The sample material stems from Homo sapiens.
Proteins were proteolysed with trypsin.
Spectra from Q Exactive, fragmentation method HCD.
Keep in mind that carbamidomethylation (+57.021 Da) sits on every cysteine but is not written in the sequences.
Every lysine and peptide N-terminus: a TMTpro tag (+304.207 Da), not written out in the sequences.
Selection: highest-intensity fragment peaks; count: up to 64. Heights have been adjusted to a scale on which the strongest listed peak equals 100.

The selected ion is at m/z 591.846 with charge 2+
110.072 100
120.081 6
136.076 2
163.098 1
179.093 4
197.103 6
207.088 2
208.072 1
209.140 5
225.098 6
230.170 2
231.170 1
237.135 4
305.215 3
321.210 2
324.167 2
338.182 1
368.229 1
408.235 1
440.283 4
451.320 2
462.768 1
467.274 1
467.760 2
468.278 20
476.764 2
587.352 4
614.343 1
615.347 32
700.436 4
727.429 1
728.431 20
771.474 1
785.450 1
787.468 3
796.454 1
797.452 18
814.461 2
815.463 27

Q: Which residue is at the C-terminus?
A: L/I, that is, leucine or isoleucine.

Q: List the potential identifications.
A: YFISHVL - 0.90

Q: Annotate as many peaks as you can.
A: imm(H) at 110.072 | b2+ at 615.347 | b4+ at 815.463 | b1+ at 468.278 | b3+ at 728.431 | b4-H2O+ at 797.452 | internal SH at 225.098 | internal SH-CO at 197.103 | imm(F) at 120.081 | internal HV-CO at 209.140 | a3+ at 700.436 | a2+ at 587.352 | a1+ at 440.283 | internal HV at 237.135 | a4+ at 787.468 | intact tag at 305.215 | internal SHV at 324.167 | internal SH-H2O at 207.088 | b5-H2O++ at 467.760 | b5++ at 476.764 | imm(Y) at 136.076 | y3+ at 368.229 | y2+ at 231.170 | internal ISH at 338.182

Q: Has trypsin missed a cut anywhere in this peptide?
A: Missed cleavages: none.

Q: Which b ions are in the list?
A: b1, b2, b3, b4 and b5.

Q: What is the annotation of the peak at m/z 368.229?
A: The peak at m/z 368.229 is y3+: the last 3 residues (HVL), charge 1+.

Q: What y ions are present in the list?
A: y2 and y3.